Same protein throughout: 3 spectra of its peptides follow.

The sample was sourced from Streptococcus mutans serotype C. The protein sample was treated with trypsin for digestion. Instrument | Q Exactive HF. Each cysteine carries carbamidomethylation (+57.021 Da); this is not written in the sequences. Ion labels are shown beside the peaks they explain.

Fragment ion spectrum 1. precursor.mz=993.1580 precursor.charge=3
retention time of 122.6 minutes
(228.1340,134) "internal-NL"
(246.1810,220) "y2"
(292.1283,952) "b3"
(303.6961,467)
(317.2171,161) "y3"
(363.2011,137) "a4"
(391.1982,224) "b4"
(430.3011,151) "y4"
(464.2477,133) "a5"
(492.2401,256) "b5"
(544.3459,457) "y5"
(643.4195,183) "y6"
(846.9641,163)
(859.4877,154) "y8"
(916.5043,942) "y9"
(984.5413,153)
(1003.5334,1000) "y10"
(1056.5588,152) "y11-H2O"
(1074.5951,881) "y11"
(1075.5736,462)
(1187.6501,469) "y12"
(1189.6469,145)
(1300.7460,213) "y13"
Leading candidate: GAYVTYETDSDFNTILLASGSEVNLAVK (prob. 99%)

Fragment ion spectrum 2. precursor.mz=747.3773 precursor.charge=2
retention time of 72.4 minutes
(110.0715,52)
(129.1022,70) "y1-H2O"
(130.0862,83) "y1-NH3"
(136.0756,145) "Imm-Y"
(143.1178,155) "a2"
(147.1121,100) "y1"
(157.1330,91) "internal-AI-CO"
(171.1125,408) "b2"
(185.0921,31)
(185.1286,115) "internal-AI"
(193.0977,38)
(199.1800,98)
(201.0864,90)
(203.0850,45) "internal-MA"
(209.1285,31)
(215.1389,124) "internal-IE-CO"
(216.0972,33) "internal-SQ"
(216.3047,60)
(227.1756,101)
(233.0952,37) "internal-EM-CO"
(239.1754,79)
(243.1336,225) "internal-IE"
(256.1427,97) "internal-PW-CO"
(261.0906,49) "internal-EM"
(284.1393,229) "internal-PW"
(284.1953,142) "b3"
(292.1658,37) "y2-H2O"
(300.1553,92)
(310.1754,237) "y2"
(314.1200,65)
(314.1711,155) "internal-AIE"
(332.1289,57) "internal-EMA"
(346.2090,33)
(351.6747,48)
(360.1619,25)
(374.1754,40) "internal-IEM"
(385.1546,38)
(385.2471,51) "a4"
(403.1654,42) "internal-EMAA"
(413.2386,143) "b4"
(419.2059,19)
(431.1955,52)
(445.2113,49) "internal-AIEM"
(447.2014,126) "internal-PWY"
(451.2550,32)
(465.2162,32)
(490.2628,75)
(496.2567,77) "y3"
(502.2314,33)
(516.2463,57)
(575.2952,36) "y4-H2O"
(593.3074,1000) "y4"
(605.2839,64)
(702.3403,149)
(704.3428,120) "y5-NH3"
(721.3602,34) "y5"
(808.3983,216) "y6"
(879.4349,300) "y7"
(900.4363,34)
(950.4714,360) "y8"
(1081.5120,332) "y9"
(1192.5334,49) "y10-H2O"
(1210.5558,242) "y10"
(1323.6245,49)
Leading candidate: VAIEMAASQPWYK (prob. 99%)

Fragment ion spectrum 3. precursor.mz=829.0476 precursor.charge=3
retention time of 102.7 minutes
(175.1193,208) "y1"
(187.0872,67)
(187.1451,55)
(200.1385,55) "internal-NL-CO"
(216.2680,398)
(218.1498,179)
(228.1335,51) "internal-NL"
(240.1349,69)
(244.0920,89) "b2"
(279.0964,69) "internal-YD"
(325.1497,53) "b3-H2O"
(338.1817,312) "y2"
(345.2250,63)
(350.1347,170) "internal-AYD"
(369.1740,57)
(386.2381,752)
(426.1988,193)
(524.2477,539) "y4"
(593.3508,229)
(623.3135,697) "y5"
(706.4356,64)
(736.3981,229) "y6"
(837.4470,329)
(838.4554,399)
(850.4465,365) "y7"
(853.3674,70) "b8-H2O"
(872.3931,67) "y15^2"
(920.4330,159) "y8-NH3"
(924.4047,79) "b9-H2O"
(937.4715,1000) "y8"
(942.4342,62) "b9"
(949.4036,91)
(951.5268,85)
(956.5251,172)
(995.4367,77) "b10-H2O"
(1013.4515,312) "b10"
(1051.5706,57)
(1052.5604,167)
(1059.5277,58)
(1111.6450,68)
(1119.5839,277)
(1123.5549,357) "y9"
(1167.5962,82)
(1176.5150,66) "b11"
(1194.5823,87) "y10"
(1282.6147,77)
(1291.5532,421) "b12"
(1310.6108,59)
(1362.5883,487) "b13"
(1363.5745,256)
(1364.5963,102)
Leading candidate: ENVADRGEAAYDAWSNLVGEYR (prob. 99%)

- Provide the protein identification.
  Transketolase (tkt, A0AAX1K0X2).

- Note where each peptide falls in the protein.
  ENVADRGEAAYDAWSNLVGEYR (294-315), GAYVTYETDSDFNTILLASGSEVNLAVK (534-561), VAIEMAASQPWYK (604-616).

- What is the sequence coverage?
  The peptides cover 63 of the 657 residues, i.e. 10%.